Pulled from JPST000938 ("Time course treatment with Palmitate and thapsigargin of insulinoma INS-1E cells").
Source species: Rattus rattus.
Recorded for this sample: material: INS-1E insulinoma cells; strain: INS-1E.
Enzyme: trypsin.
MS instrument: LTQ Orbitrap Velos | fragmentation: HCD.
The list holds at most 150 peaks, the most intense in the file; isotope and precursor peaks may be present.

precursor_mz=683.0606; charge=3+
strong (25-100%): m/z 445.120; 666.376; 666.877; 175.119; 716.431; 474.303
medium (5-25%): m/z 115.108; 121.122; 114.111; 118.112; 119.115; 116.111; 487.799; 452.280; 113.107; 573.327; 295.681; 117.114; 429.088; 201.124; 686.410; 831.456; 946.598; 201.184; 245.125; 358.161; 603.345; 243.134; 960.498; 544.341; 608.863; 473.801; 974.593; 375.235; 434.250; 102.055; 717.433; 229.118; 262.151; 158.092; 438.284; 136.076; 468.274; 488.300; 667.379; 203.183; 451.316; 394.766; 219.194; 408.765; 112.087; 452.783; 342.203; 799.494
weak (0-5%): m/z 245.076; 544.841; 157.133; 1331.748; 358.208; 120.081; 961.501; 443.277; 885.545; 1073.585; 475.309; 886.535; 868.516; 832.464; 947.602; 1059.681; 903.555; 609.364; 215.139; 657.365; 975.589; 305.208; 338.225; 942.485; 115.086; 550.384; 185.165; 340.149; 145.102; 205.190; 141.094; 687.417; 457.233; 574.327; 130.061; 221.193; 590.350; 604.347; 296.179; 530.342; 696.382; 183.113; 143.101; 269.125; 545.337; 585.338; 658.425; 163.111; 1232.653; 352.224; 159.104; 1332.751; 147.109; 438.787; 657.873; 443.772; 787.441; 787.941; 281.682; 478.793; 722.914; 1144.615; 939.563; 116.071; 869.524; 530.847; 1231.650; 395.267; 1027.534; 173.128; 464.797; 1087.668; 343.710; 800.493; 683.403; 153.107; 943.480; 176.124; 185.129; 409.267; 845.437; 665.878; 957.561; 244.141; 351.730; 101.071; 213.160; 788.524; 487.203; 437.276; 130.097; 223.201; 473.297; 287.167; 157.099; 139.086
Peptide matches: {"(itraq8)-ERLLSALEDLEVLSR": "99%"}
Theoretical neutral mass: 2046.1628 Da | Share of listed intensity explained: 74% | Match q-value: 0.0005 | Order taken from the database: none
Ion assignments: 175.119 [y1], 262.151 [y2], 375.235 [y3], 474.303 [y4], 603.345 [y5], 716.431 [y6], 831.456 [y7], 960.498 [y8], 1073.585 [y9], 1144.615 [y10], 1231.650 [y11], 434.250 [b1], 590.350 [b2], 295.681 [b2^2], 352.224 [b3^2], 408.765 [b4^2], 903.555 [b5], 452.280 [b5^2], 974.593 [b6], 487.799 [b6^2], 1087.668 [b7], 544.341 [b7^2], 608.863 [b8^2], 1331.748 [b9], 666.376 [b9^2], 722.914 [b10^2], 787.441 [b11^2], 158.092 [y1-NH3], 244.141 [y2-H2O], 245.125 [y2-NH3], 358.208 [y3-NH3], 585.338 [y5-H2O], 942.485 [y8-H2O], 573.327 [b2-NH3], 287.167 [b2-NH3^2], 686.410 [b3-NH3], 343.710 [b3-NH3^2], 799.494 [b4-NH3], 885.545 [b5-H2O], 886.535 [b5-NH3], 443.277 [b5-H2O^2], 443.772 [b5-NH3^2], 957.561 [b6-NH3], 478.793 [b6-H2O^2], 657.365 [b9-H2O^2], 946.598 [a6], 1059.681 [a7], 157.133 [int AL-CO], 173.128 [int LS-CO], 183.113 [int LS-H2O], 185.129 [int AL], 185.165 [int VL-CO], 201.124 [int LS], 213.160 [int VL], 215.139 [int LE-CO], 229.118 [int DL], 243.134 [int LE], 245.076 [int ED], 340.149 [int LED-H2O], 342.203 [int LEV], 358.161 [int LED], 457.233 [int DLEV], 487.203 [int EDLE], 102.055 [E immonium], 112.087 [R-NH3 immonium], 305.208 [intact tag], 113.107 [tag reporter], 114.111 [tag reporter], 115.108 [tag reporter], 116.111 [tag reporter], 117.114 [tag reporter], 118.112 [tag reporter], 119.115 [tag reporter], 121.122 [tag reporter], 176.124 [y1 iso1], 296.179 [b2^2 iso1], 409.267 [b4^2 iso1], 452.783 [b5^2 iso1], 475.309 [y4 iso1], 488.300 [b6^2 iso1], 544.841 [b7^2 iso1], 545.337 [b7^2 iso2], 574.327 [b2-NH3 iso1], 604.347 [y5 iso1], 609.364 [b8^2 iso1], 657.873 [b9-H2O^2 iso1], 666.877 [b9^2 iso1], 667.379 [b9^2 iso2], 687.417 [b3-NH3 iso1], 717.433 [y6 iso1], 787.941 [b11^2 iso1], 800.493 [b4-NH3 iso1], 832.464 [y7 iso1], 943.480 [y8-H2O iso1], 947.602 [a6 iso1], 961.501 [y8 iso1], 975.589 [b6 iso1], 1232.653 [y11 iso1], 1332.751 [b9 iso1]